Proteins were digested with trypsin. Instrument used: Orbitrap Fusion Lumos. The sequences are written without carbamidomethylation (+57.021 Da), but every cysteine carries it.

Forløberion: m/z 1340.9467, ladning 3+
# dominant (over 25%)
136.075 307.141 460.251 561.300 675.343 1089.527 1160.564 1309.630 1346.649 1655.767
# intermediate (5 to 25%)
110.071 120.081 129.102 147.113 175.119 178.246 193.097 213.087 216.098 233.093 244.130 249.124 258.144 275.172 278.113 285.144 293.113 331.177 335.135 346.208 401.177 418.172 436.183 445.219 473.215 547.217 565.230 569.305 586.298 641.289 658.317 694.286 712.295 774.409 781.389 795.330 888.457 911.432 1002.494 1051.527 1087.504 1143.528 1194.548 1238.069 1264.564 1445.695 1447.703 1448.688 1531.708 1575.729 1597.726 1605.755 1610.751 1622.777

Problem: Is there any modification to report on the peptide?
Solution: No modifications to list.

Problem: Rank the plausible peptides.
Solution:
1. GGGYETFTFGDGLMLSHYAYDKYTWASNNVNTNAQK	fairly high

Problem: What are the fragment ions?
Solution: 110.071 [H immonium]; 120.081 [F immonium]; 129.102 [y1-H2O]; 136.075 [Y immonium]; 147.113 [y1]; 216.098 [internal-NT]; 244.130 [internal-DK]; 249.124 [internal-TF]; 258.144 [y2-NH3]; 275.172 [y2]; 278.113 [internal-GGY]; 293.113 [internal-YE]; 307.141 [a4]; 335.135 [b4]; 346.208 [y3]; 401.177 [internal-NTNA]; 460.251 [y4]; 547.217 [b6-H2O]; 561.300 [y5]; 565.230 [b6]; 658.317 [y6-NH3]; 675.343 [y6]; 694.286 [b7-H2O]; 712.295 [b7]; 774.409 [y7]; 795.330 [b8-H2O]; 888.457 [y8]; 1002.494 [y9]; 1089.527 [y10]; 1143.528 [y11-NH3]; 1160.564 [y11]; 1194.548 [y20²⁺]; 1238.069 [y21²⁺]; 1346.649 [y12]; 1447.703 [y13]; 1610.751 [y14]